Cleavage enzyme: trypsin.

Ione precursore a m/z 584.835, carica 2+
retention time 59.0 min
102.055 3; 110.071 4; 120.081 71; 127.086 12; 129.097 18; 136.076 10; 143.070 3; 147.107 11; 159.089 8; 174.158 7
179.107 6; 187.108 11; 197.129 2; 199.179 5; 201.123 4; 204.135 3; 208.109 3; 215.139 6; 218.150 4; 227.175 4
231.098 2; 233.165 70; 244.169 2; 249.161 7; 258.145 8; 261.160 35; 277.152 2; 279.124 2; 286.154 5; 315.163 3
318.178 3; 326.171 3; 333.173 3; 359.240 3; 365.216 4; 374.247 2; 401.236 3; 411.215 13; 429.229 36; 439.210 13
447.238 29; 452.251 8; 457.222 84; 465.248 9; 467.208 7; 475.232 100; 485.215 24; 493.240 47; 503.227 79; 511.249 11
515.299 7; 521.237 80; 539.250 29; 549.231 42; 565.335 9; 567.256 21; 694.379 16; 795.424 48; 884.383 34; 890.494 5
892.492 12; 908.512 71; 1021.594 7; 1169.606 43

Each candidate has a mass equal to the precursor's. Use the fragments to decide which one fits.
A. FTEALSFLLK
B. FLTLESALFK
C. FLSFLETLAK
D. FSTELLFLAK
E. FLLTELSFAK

Answer: E, FLLTELSFAK. Ion matches (b and y): 1 for A, 5 for B, 4 for C, 2 for D and 10 for E.

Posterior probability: 0.99
Peak assignments:
m/z 102.055: E immonium
m/z 120.081: F immonium
m/z 201.123: y2-17
m/z 218.150: y2
m/z 233.165: a2
m/z 261.160: b2
m/z 365.216: y3
m/z 374.247: b3
m/z 452.251: y4
m/z 565.335: y5
m/z 694.379: y6
m/z 795.424: y7
m/z 890.494: y8-18
m/z 908.512: y8
m/z 1021.594: y9